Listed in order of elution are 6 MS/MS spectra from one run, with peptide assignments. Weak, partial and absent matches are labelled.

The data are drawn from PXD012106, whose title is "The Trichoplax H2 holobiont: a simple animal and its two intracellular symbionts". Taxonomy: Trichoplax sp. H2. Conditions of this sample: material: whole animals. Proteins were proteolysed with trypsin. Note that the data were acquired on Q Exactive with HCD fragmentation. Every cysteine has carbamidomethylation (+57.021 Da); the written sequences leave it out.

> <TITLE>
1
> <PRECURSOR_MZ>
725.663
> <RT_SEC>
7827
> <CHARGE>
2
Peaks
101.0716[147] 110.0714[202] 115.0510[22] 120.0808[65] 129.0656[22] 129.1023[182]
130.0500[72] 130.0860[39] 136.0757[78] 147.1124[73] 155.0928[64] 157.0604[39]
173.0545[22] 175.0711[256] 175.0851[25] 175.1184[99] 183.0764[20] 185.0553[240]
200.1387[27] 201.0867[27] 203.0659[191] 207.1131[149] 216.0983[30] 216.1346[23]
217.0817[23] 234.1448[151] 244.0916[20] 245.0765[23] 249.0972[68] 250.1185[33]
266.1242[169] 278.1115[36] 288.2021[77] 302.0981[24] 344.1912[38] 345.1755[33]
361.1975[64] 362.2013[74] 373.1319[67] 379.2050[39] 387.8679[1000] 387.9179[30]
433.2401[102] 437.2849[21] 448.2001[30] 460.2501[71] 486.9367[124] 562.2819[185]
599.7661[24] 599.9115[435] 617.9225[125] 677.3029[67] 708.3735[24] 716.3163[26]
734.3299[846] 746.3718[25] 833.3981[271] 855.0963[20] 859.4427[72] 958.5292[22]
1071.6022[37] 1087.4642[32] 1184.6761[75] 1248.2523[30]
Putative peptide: unidentified

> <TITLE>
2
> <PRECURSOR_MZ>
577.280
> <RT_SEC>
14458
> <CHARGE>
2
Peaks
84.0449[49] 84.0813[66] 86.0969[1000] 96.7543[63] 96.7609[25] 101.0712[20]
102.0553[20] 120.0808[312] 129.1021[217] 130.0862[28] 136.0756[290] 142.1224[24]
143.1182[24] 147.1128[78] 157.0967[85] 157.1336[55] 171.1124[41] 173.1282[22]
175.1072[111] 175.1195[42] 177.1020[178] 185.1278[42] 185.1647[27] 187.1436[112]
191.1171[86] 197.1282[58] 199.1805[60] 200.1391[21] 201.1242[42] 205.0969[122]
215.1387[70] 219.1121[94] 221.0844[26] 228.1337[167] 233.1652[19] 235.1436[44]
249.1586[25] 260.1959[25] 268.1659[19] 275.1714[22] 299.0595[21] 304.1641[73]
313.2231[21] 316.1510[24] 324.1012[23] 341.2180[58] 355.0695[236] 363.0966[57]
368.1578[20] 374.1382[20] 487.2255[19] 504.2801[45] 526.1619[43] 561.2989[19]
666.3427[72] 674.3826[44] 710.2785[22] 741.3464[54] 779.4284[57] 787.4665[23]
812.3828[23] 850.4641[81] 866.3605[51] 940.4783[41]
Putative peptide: GVALYCSDLVG
Reliability: 0.75
Other contenders: something unlisted (0.25)
Fragment annotation: 175.1072 (y(2)), 157.0967 (b(2)), 228.1337 (b(3)), 341.2180 (b(4)), 504.2801 (b(5)), 866.3605 (b(8)), 129.1021 (a(2)), 200.1391 (a(3)), 313.2231 (a(4)), 143.1182 (internal VA-CO), 157.1336 (internal AL-CO), 171.1124 (internal VA), 185.1278 (internal AL), 316.1510 (internal SDL), 324.1012 (internal YC), 363.0966 (internal CSD), 526.1619 (internal YCSD), 86.0969 (Imm-L/I), 136.0756 (Imm-Y)

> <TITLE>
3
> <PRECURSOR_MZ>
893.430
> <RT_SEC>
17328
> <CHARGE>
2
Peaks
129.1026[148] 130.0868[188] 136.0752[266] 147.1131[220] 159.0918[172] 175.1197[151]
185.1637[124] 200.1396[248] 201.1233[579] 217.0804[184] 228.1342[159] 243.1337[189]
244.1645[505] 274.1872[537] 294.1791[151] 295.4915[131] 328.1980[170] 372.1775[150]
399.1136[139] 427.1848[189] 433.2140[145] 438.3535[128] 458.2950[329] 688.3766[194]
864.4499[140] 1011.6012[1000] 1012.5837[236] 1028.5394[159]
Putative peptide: not identified

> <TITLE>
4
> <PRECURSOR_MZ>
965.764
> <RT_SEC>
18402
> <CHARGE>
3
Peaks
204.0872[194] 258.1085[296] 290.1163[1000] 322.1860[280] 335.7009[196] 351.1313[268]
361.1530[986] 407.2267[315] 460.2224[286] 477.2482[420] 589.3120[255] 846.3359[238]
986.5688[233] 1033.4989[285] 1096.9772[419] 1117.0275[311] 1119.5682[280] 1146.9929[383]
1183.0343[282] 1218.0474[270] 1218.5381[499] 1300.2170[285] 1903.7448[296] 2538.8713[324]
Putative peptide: TGMAVAATLCINDEGDMHGVSTADCAVK with an M+1 precursor
Reliability: 0.35
Other contenders: something unlisted (0.65)
Fragment annotation: 477.2482 (y(4)), 1146.9929 (y(21)++), 290.1163 (b(3)), 361.1530 (b(4)), 460.2224 (b(5))

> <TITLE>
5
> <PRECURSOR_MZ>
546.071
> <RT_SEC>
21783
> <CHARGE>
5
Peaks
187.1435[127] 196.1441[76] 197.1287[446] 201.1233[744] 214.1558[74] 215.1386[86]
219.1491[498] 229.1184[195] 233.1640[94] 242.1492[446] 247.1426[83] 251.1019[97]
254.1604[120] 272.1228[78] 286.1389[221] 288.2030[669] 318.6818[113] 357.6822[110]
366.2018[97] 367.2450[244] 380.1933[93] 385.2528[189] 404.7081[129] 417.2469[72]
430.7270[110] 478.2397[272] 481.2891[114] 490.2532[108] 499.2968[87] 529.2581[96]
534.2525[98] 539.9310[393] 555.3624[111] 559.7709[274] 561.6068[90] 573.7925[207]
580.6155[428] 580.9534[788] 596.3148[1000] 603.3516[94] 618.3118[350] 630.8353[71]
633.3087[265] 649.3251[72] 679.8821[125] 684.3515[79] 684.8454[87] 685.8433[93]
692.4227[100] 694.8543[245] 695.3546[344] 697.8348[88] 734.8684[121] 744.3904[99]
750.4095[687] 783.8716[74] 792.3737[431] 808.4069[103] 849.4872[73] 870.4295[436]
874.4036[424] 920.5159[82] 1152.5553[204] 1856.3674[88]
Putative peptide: no peptide assigned

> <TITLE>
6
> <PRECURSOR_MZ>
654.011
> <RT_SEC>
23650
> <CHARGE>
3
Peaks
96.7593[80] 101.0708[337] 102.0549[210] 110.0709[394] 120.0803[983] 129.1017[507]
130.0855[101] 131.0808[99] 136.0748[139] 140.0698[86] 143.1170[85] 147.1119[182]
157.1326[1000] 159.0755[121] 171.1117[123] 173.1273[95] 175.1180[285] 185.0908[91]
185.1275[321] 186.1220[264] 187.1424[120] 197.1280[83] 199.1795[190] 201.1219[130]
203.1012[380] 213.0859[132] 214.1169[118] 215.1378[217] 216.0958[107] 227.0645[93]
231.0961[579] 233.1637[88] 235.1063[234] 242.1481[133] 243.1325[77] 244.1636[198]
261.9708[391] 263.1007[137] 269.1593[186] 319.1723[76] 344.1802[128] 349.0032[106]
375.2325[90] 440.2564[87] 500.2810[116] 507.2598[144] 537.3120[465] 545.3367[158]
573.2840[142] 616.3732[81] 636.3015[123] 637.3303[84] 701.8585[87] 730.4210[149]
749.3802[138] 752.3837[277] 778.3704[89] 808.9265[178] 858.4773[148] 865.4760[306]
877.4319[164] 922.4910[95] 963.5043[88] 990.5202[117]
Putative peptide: TELLTALQSEESDLVRR
Reliability: 0.75
Other contenders: something unlisted (0.25)
Fragment annotation: 175.1180 (y(1)), 701.8585 (y(12)++), 752.3837 (y(13)++), 808.9265 (y(14)++), 865.4760 (y(15)++), 231.0961 (b(2)), 344.1802 (b(3)), 213.0859 (b(2)-H2O), 203.1012 (a(2)), 101.0708 (Imm-Q), 102.0549 (Imm-E)